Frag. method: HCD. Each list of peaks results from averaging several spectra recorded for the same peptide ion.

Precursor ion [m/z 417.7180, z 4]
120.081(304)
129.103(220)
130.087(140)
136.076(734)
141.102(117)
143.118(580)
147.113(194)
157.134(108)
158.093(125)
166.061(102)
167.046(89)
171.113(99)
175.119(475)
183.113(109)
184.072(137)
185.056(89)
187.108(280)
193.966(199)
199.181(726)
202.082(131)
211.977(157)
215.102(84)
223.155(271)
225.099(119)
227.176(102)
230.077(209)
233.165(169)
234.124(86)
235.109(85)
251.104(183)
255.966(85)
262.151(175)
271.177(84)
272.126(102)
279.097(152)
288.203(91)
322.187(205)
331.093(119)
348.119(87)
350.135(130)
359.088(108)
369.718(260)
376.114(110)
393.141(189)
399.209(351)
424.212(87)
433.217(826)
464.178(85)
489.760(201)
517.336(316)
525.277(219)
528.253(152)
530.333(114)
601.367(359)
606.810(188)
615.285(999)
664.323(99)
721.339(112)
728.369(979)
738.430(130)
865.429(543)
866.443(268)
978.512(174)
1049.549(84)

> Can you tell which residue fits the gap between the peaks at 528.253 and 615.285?
For a gap of 87.032, the match is serine (S), with residue mass 87.032.

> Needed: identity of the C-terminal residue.
R, that is, arginine.

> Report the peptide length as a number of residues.
A total of 14 residues.

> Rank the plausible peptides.
IINDYALHLSEHSR
ID confidence: 0.99

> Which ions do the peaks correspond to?
175.12  y1+
262.15  y2+
399.21  y3+
528.25  y4+
615.29  y5+
728.37  y6+
865.43  y7+
433.22  y7++
978.51  y8+
489.76  y8++
1049.55  y9+
525.28  y9++
606.81  y10++
664.32  y11++
721.34  y12++
227.18  b2+
158.09  y1-NH3+
424.21  y7-H2O++
199.18  a2+
202.08  int. ND-CO
225.10  int. HS
230.08  int. ND
235.11  int. YA
251.10  int. DY-CO
279.10  int. DY
322.19  int. ALH
350.14  int. DYA
393.14  int. NDY
464.18  int. NDYA
136.08  imm Y
866.44  y7+ isotope

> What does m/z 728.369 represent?
Peak m/z 728.369 -> y6+: the last 6 residues (LSEHSR), charge 1+.